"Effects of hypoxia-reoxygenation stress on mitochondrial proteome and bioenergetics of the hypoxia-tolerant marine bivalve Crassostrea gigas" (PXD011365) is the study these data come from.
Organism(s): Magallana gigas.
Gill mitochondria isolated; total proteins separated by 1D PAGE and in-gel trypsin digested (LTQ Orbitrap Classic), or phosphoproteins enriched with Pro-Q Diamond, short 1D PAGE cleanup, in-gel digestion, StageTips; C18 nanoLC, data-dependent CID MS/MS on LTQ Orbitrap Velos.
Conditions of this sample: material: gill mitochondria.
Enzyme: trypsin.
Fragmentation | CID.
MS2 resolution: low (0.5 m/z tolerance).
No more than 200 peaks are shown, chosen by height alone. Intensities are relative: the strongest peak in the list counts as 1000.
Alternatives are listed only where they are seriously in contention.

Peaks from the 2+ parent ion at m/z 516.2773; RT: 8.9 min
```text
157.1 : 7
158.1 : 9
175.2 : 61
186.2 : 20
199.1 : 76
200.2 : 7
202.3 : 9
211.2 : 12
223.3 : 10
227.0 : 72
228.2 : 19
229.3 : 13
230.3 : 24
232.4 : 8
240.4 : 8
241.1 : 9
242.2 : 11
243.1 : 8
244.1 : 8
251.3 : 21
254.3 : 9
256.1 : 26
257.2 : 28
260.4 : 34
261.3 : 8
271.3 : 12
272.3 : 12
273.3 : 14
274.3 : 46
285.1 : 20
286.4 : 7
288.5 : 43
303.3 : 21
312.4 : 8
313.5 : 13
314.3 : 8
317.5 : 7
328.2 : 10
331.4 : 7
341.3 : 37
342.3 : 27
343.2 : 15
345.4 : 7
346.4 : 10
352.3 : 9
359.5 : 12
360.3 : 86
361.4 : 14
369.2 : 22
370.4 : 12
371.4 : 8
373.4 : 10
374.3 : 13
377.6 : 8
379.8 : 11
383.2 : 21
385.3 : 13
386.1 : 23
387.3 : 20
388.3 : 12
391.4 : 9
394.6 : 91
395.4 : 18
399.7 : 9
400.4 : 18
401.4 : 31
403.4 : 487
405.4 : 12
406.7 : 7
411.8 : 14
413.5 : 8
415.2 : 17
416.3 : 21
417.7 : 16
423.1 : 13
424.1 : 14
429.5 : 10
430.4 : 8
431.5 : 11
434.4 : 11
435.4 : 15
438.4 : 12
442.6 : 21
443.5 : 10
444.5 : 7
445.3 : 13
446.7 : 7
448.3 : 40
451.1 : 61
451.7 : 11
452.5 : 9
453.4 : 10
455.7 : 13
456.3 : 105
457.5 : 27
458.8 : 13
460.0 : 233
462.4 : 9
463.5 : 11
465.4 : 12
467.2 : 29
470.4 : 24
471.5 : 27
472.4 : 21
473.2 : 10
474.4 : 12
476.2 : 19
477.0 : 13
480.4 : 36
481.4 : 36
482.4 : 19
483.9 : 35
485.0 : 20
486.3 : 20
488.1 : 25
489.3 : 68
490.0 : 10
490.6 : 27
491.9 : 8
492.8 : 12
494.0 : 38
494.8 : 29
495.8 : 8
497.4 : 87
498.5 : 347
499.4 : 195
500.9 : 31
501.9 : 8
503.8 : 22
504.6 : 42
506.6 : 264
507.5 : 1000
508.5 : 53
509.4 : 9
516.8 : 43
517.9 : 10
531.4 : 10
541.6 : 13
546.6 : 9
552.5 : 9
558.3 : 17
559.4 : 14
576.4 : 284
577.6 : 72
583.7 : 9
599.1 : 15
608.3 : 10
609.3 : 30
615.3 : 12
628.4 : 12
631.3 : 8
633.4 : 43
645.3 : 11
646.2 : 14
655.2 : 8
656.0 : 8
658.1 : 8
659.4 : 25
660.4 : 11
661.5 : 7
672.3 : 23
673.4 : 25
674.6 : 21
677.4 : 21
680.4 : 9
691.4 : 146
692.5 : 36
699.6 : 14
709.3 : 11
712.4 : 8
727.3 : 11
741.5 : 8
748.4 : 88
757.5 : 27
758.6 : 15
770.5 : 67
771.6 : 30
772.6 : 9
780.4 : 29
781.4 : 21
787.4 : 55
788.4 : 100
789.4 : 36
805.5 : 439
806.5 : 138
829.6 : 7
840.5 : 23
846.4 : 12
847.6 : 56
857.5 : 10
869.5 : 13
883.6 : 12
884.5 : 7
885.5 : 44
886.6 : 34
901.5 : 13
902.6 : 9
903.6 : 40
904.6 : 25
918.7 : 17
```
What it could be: {"LLNDSEGRK": "99%"}
Molecular formula: C42H74N14O16
Precursor mass error: -0.7 ppm
Share of listed intensity explained: 46%
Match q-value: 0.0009
Neutral mass: 1030.540 Da
Order not fixed by the main ion series: none
Interpreted peaks: 507.5 parent-H2O++, 403.4 y7++, 805.5 y7, 576.4 y5, 460.0 y8++, 691.4 y6, 806.5 y7 13C, 456.3 b4, 788.4 y7-NH3, 360.3 y3, 577.6 y5 13C, 489.3 y4, 787.4 y7-H2O, 885.5 b8, 341.3 b3, 692.5 y6 13C, 789.4 y7-NH3 13C, 457.5 b4 13C, 673.4 y6-H2O, 672.3 b6, 303.3 y2, 361.4 y3 13C